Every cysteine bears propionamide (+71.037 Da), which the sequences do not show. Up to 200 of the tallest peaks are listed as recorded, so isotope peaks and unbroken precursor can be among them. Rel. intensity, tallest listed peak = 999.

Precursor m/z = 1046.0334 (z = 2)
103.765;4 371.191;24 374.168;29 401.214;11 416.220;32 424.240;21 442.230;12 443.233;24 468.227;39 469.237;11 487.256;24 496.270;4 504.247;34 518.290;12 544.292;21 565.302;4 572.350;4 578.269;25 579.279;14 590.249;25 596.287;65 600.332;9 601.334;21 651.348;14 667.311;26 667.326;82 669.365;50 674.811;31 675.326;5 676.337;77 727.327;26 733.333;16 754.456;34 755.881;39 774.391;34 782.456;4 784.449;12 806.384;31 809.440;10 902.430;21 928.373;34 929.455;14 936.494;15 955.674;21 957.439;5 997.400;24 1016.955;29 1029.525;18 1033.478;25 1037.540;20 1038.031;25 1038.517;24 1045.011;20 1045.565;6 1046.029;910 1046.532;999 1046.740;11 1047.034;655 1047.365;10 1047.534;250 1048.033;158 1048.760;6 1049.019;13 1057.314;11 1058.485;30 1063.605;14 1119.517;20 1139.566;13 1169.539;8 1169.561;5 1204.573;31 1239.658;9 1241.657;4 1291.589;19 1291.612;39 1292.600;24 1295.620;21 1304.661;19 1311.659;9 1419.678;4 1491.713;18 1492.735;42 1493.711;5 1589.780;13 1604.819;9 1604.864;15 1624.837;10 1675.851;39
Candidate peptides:
* ISNTAISISDHTALAQFCK (99%)
Mods: only the fixed ones
Bonds covered: 10 of 18
Protein match: Trifunctional purine biosynthetic protein adenosine-3 (GART, P22102)
Species: Homo sapiens
Residues whose order the peaks leave open: I1-T4, S7-I8, D10-H11, T12-A13, F17-K19
Ion assignments: 374.17 internal SNTA; 416.22 b(4)+; 468.23 y(3)+; 469.24 b(5)-H2O+; 487.26 b(5)+; 596.29 y(4)+; 600.33 b(6)+; 667.33 y(5)+; 669.37 b(7)-H2O+; 782.46 b(8)-H2O+; 1046.03 parent++; 1046.53 parent++ 13C; 1047.03 parent++ 13C2; 1047.53 parent++ 13C3; 1139.57 b(11)+; 1204.57 y(10)+; 1291.61 y(11)+; 1311.66 b(13)+; 1491.71 y(13)+; 1604.82 y(14)+; 1675.85 y(15)+

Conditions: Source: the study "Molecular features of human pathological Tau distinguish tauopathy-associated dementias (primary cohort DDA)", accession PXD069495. Source species: Homo sapiens. Sample conditions: material: cerebral cortex; clinical group: chronic traumatic encephalopathy; extract: sarkosyl-insoluble fraction. Proteolysis was carried out with trypsin. The spectra were recorded on timsTOF Pro.